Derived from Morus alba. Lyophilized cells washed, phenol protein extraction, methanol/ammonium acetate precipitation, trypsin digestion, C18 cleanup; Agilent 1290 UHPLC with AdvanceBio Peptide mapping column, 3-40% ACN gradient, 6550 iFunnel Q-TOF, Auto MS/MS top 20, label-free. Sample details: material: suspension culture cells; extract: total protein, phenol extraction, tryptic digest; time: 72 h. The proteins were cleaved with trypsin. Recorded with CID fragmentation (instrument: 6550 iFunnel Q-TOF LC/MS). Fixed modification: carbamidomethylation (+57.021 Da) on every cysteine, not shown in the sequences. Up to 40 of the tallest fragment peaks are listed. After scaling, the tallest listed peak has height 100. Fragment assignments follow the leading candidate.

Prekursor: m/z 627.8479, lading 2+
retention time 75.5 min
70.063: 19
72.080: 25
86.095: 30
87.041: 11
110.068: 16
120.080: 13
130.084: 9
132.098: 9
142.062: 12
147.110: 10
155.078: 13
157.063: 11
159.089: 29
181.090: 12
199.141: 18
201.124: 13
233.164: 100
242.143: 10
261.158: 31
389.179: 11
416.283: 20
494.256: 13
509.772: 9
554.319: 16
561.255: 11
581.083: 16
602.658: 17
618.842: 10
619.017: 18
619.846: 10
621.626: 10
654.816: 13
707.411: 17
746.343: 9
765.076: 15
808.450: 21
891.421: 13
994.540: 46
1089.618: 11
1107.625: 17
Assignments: 416.283 y4, 707.411 y6, 808.450 y7, 994.540 y8, 1107.625 y9, 554.319 y9^2, 261.158 b2, 130.084 y1-NH3, 1089.618 y9-H2O, 233.164 a2, 618.842 prec-H2O^2, 72.080 imm V, 86.095 imm L/I, 120.080 imm F, 159.089 imm W
Proposed peptide: FLWTYQVGLK
Confidence in the match: very high, 98%
Elemental formula: C63H91N13O14; Calculated monoisotopic mass: 1253.6808 Da; Intensity explained: 55%; Backbone bonds with an ion: 5 of 9; From protein: Beta-galactosidase (L484_008787, W9SXA5); Location: 618-627; Measured neutral mass: 1253.681 Da